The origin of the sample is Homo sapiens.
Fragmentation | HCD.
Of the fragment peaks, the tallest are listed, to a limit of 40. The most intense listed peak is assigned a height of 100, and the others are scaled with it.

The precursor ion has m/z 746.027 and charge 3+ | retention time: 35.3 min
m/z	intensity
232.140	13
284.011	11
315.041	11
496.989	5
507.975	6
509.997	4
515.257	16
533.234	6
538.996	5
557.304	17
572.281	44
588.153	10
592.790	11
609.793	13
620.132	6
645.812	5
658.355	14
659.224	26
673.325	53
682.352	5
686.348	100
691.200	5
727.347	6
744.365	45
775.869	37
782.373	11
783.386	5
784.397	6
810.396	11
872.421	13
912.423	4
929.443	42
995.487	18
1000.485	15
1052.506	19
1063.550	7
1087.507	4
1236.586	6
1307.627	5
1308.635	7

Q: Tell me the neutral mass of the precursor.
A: The calculation (m/z − 1.00728) × 3 returns 2235.059 Da.

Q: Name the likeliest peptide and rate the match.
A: RASLEEPPDGPSAGQATGPGEGR (confidence 99%)

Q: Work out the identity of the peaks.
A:
232.140: y2
515.257: y5
557.304: b5
572.281: y6
592.790: y13++
609.793: b12-H2O++
645.812: b13-NH3++
658.355: a6
673.325: y7
686.348: b6
727.347: y16++
744.365: y8
775.869: y17++
782.373: b16++
872.421: y9
912.423: y10-NH3
929.443: y10
995.487: b9
1000.485: y11
1052.506: b10
1087.507: y12
1236.586: b12
1307.627: b13
1308.635: b13 iso1

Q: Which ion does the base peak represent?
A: m/z 686.348 is b6: the first 6 residues (RASLEE), charge 1+.

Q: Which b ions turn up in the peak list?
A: b5, b6, b9, b10, b12, b13 and b16.

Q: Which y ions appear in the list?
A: y2, y5, y6, y7, y8, y9, y10, y11, y12, y13, y16 and y17.

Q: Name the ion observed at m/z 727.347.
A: Peak at m/z 727.347, assigned y16++: the last 16 residues (PDGPSAGQATGPGEGR), charge 2+.